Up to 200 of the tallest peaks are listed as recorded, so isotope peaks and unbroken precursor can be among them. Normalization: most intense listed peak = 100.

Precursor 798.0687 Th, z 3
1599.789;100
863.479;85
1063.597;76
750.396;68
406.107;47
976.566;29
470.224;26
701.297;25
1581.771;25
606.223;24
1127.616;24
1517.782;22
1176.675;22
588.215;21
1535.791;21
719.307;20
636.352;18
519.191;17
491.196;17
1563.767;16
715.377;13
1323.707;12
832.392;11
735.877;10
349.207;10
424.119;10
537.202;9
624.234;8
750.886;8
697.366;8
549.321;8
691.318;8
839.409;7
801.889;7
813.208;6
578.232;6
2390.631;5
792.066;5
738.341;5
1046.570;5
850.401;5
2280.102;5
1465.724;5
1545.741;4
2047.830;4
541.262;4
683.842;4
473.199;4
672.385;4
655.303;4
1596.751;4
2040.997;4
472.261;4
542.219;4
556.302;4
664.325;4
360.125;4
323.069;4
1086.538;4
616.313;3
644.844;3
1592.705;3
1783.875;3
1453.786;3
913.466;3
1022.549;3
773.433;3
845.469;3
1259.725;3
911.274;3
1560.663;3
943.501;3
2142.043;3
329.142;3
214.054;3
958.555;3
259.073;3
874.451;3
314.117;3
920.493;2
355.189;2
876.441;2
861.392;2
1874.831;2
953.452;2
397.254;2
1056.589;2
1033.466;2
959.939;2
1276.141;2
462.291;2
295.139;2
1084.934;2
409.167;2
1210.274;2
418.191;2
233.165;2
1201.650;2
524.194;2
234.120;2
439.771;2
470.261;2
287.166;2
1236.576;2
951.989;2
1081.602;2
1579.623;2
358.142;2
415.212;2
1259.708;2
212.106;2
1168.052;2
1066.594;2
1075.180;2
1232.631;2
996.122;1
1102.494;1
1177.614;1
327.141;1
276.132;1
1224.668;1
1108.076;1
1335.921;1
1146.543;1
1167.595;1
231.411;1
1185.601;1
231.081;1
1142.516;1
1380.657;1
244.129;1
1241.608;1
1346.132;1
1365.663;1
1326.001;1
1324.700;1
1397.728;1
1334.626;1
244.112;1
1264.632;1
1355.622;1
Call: LHTYTVPSQTGGETFTFQIHK
Certainty: moderate
Observed mass: 2391.184 Da
Matched peaks:
- 397.254: y3
- 616.313: b5
- 672.385: y5
- 697.366: b6-H2O
- 715.377: b6
- 773.433: y6
- 792.066: prec-H2O^3
- 801.889: b15-NH3^2
- 839.409: y15^2
- 920.493: y7
- 1167.595: b11-H2O
- 1185.601: b11
- 1264.632: y11
- 1365.663: y12
- 1563.767: y14-NH3
- 2040.997: y18
- 2142.043: y19

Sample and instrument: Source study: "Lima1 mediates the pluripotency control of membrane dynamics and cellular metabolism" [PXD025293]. The sample was obtained from Mus musculus. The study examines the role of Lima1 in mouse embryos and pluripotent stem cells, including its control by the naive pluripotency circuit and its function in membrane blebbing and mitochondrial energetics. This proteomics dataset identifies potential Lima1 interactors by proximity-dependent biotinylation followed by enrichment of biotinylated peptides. Enzyme used for proteolysis: trypsin. Acquisition was done on timsTOF Pro. Processing: isotope clusters collapsed and converted to charge 1; other peaks left as measured.